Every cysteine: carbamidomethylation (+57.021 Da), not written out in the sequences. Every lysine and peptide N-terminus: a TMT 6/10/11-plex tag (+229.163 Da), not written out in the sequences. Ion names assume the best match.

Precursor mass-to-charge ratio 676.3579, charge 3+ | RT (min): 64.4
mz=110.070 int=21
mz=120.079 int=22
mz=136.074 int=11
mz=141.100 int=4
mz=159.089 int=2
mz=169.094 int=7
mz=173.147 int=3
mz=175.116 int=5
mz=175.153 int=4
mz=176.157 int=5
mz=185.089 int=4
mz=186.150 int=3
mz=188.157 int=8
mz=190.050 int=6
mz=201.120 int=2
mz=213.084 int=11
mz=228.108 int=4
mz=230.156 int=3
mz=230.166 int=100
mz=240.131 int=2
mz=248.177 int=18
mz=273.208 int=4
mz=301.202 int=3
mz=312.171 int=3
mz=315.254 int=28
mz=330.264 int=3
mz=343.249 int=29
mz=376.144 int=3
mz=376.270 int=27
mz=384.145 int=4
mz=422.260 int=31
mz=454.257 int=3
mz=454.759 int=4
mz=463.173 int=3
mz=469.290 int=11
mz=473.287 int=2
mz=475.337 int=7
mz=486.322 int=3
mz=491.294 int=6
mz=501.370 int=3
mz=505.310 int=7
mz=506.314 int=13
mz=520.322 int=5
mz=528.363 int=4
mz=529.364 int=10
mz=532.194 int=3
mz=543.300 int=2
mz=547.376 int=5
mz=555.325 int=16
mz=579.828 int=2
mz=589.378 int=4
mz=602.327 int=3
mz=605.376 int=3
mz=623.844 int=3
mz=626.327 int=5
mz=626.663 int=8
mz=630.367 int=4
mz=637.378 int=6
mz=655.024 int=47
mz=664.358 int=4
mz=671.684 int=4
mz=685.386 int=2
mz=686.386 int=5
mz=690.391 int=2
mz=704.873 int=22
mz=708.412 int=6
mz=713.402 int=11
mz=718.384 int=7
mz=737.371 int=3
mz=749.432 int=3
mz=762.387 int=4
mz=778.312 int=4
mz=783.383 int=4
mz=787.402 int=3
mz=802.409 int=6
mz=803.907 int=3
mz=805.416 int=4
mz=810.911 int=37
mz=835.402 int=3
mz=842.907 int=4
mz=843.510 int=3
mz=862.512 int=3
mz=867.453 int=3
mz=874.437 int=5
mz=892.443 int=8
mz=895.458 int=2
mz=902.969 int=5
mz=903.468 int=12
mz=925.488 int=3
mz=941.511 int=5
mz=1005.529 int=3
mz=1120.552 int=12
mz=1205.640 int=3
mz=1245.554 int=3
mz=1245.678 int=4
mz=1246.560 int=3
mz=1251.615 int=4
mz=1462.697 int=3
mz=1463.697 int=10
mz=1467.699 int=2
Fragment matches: y1 +K = 376.270; y2 +D = 491.294; y5^2 +IM[Oxidation]R = 454.257; y12^2 = 842.907; b1 +L = 343.249; b3 +PD = 555.325; b4 +Y = 718.384; b5 +S = 805.416; b6 +S = 892.443; b7 +I = 1005.529; b8 +D = 1120.552; y2-H2O = 473.287; y3-NH3 = 630.367; y5-CH4SO = 843.510; y5-CH4SO^2 = 422.260; y9-CH4SO = 1245.678; y12-CH4SO^2 = 810.911; b5-H2O = 787.402; b6-H2O = 874.437; a1 = 315.254; a4 = 690.391; precursor-CH4SO^3 = 655.024; Imm-Y = 136.074; intact tag = 230.166
Best match: LPDYSSIDIM[Oxidation]RDK (prob. 0.99)
PTMs: oxidation on M10 | Calculated mass: 2026.0811 Da | Intensity explained: 49% | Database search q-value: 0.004 | Species: Mus musculus | Observed mass: 2026.052 Da | Residues whose order the peaks leave open: P2-D3, I9-R11

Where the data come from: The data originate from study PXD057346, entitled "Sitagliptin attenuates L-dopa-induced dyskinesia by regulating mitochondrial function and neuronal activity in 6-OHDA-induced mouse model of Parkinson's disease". Sampled organism(s): Mus musculus. Sample details: run type: fraction series; material: striatum; mixed conditions: vehicle + L-dopa and sitagliptin + L-dopa; fraction: fraction 03. Peptides were generated by digestion with trypsin. Acquisition details: instrument Orbitrap Exploris 240, fragmentation HCD.